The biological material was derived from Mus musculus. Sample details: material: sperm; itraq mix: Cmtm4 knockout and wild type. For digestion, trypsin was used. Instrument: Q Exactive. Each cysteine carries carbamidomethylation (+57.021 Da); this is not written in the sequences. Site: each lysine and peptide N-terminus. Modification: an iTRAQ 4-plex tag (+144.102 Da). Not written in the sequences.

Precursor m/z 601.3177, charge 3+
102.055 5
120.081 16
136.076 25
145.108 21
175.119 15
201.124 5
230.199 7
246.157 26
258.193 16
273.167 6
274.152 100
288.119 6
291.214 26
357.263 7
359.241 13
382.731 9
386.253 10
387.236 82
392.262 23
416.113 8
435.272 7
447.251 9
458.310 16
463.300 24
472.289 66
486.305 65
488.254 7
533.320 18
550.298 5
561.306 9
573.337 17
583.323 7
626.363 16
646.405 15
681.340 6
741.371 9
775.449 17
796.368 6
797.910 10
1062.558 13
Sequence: AKFEELN(deam)MDLFR
ID confidence: strong, 90%
Other candidates: nothing close
Formula: C76[13C]6H128N18[15N]2O23S; Monoisotopic mass: 1800.9324 Da; Precursor error: -0.6 ppm; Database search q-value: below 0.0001; From protein: Endoplasmic reticulum chaperone BiP (Hspa5, P20029)
Fragment matches: imm E 102.055, imm F 120.081, whole tag 145.108, y1 175.119, b4²⁺ 382.731, y3 435.272, b5²⁺ 447.251, y4 550.298, b7²⁺ 561.306, y5 681.340, y6 796.368